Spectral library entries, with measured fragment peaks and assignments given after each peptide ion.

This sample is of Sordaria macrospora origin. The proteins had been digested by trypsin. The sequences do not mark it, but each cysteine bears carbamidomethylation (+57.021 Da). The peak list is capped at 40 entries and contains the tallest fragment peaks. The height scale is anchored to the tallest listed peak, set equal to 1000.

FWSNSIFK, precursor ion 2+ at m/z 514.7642
72.080 <24>
84.081 <36> imm K-NH3
86.097 <83> imm L/I
120.081 <1000> imm F
129.102 <77> y1-H2O
130.065 <114>
130.087 <39> y1-NH3
132.081 <102>
133.061 <30>
147.093 <32>
147.113 <97> y1
159.091 <177> imm W
175.087 <753>
187.086 <170>
197.806 <22>
202.082 <59> int SN
271.103 <108> int SNS-H2O
276.169 <41> y2-H2O
289.113 <133> int SNS
294.181 <295> y2
306.160 <426> a2
334.154 <132> b2
357.175 <23>
374.204 <25>
384.187 <101>
402.198 <44> int SNSI
407.267 <35> y3
432.715 <22> y7-NH3(2+)
457.183 <16>
467.173 <23>
494.297 <56> y4
531.257 <26>
568.220 <25>
608.341 <58> y5
677.365 <18> y6-H2O
678.348 <17> y6-NH3
695.370 <850> y6
754.300 <31>
863.452 <25>
881.452 <241> y7
Assignment confidence: 0.99

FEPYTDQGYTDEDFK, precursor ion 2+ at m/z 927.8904
129.099 <55>
130.086 <45> y1-NH3
136.076 <103> imm Y
147.113 <93> y1
186.091 <45>
233.128 <635> int PY-CO
249.124 <371> a2
261.124 <338> int PY
265.119 <43> int YT
277.118 <243> b2
294.181 <392> y2
344.160 <71> int PYT-H2O
362.172 <156> int PYT
409.207 <91> y3
459.187 <72>
477.198 <280> int PYTD
494.224 <45>
520.237 <38> y4-H2O
538.253 <147> y4
605.257 <87> int PYTDQ
653.277 <107> y5
754.326 <236> y6
780.829 <126> y13-H2O(2+)
781.320 <46> y13-NH3(2+)
789.834 <365> y13(2+)
917.386 <142> y7
974.409 <558> y8
1025.362 <39>
1041.414 <83>
1084.458 <69> y9-H2O
1085.444 <286> y9-NH3
1102.466 <246> y9
1217.498 <442> y10
1267.459 <66>
1285.487 <237>
1300.523 <89>
1318.543 <1000> y11
1481.606 <215> y12
1578.672 <385> y13
1579.633 <47>
Assignment confidence: 0.99